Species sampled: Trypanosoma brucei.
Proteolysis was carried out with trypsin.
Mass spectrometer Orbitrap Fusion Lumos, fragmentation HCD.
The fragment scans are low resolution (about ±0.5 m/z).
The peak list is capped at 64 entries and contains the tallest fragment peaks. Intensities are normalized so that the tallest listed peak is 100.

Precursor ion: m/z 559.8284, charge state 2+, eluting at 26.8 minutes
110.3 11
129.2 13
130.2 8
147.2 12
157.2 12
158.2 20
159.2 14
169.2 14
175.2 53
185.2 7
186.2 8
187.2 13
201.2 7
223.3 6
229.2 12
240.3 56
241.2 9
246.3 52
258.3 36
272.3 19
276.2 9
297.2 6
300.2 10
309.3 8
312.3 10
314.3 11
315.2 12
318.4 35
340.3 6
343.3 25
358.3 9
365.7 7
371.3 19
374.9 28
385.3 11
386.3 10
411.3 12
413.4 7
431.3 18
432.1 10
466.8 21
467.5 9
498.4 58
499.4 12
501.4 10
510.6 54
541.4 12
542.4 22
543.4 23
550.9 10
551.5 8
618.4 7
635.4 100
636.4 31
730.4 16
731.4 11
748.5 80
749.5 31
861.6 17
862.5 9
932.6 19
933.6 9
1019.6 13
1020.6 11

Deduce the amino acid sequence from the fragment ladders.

The neutral mass is 1117.642 Da for the 2+ precursor at m/z 559.8284.

We read the y series from the C-terminus, starting from water plus a proton (19.018):
y1 175.2: +156.2 = R
y2 312.3: +137.1 = H
y3 411.3: +99.0 = V
y4 498.4: +87.1 = S
y5 635.4: +137.0 = H
y6 748.5: +113.1 = L/I
y7 861.6: +113.1 = L/I
y8 932.6: +71.0 = A
y9 1019.6: +87.0 = S
Remaining mass between the last y ion and MH+: 99.0 = V

Stepping through the b ions from the N-terminus, beginning from a proton (1.007):
b? 187.2: +186.2 = a gap consistent with W, or A + D, or E + G, or S + V
b? 258.3: +71.1 = A
b? 371.3: +113.0 = L/I

Calculated mass 1117.636 Da; matched peptide VSAILHSVHR. The steps do not tell L from I, so the letters chosen there are not shown by the ladders.

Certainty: 99%
Fragment matches: y1-H2O at 157.2, y1-NH3 at 158.2, b2-H2O at 169.2, y1 at 175.2, b2 at 187.2, b3-H2O at 240.3, b3 at 258.3, y5-H2O++ at 309.3, y2 at 312.3, y5++ at 318.4, a4 at 343.3, y6-H2O++ at 365.7, b4 at 371.3, y6++ at 374.9, y3 at 411.3, y7++ at 431.3, y8++ at 466.8, y4 at 498.4, y4 M+1 at 499.4, y9++ at 510.6, parent-H2O++ at 550.9, y5-NH3 at 618.4, y5 at 635.4, y5 M+1 at 636.4, y6 at 748.5, y6 M+1 at 749.5, y7 at 861.6, y7 M+1 at 862.5, y8 at 932.6, y8 M+1 at 933.6, y9 at 1019.6, y9 M+1 at 1020.6